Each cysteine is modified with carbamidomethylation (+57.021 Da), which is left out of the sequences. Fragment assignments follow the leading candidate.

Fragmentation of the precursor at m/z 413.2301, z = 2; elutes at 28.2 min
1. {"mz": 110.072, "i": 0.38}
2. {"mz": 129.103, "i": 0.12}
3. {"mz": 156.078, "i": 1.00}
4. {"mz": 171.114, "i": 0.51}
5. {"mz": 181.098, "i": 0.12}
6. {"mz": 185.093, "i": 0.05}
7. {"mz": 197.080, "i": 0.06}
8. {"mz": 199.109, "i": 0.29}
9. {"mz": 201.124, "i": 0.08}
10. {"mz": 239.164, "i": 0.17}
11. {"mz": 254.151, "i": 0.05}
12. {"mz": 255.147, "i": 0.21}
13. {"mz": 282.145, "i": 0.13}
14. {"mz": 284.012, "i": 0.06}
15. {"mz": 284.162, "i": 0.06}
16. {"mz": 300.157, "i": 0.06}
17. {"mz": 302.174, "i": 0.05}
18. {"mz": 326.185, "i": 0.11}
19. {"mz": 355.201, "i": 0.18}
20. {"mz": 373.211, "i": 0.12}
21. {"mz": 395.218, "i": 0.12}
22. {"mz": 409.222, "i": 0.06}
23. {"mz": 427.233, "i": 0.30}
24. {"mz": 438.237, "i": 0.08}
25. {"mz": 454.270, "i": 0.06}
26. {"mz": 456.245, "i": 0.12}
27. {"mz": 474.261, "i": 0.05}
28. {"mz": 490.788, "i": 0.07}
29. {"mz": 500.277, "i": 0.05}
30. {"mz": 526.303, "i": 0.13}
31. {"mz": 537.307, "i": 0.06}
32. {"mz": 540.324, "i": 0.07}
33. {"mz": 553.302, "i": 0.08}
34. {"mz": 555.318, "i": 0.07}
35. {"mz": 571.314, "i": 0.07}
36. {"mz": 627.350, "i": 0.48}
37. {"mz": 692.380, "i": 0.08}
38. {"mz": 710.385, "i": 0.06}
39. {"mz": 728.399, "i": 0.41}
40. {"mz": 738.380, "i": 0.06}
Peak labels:
mz,ion
156.078,y1 +H
255.147,y2 +V
326.185,y3 +A
427.233,y4 +T
526.303,y5 +V
627.350,y6 +T
728.399,y7 +T
199.109,b2 +PT
300.157,b3 +T
500.277,b5 +VT
571.314,b6 +A
409.222,y4-H2O
710.385,y7-H2O
181.098,b2-H2O
282.145,b3-H2O
553.302,b6-H2O
171.114,a2
201.124,internal-TV
284.162,internal-TTV-H2O
302.174,internal-TTV
373.211,internal-TVTA
110.072,H immonium
Top hit: PTTVTAVH
Confidence in the match: 99%
Mods: none | Elemental formula: C36H60N10O12 | Theoretical neutral mass: 824.4392 Da | Mass error: +7.8 ppm | Intensity explained: 76% | Bonds covered: 7 of 7 | Organism: Homo sapiens | Observed mass: 824.446 Da

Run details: Biological source: Homo sapiens. The technique used to fragment the peptides was HCD.